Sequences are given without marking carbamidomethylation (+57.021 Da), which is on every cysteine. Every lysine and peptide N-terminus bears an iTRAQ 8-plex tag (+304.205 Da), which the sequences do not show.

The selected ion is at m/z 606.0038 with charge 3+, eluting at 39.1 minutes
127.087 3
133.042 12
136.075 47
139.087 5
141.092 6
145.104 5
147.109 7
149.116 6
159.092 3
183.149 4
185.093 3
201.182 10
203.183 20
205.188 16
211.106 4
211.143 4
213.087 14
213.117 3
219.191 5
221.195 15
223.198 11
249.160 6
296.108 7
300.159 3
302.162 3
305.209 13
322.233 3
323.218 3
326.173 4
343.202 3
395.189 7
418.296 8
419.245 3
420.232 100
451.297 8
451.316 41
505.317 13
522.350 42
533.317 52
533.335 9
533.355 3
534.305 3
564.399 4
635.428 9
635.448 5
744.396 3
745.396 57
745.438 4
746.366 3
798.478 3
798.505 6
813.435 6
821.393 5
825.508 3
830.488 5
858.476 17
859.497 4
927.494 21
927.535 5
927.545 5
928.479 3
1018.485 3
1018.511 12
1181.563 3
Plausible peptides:
#1 DIPDLCYLAK (almost certain)
Molecular formula: C68[13C]14H134N18[15N]2O23S | Theoretical neutral mass: 1815.0062 Da | Matched intensity: 60% | Bond coverage: 8 of 9 | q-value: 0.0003 | Protein: Titin (TTN, A0ABI8A553) | Organism: Felis catus | Observed mass: 1814.990 Da | Order not shown by the fragments: P3-D4
Marked peaks:
- y1, 451.316
- y2, 522.350
- y3, 635.448
- y4, 798.505
- b1, 420.232
- b2, 533.317
- b4, 745.396
- b5, 858.476
- b6, 1018.511
- b7, 1181.563
- a2, 505.317
- a5, 830.488
- int. IP-CO, 183.149
- int. IP, 211.143
- Imm-C(cam), 133.042
- Imm-Y, 136.075
- cleaved tag, 305.209

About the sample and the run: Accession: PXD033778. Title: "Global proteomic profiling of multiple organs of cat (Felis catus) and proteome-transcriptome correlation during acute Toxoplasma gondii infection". organism=Felis catus. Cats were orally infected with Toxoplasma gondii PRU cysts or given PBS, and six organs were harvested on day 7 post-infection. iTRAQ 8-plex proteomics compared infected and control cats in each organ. Conditions of this sample: time: 7 days post-infection. Digestion enzyme: trypsin. Spectra from TripleTOF 5600.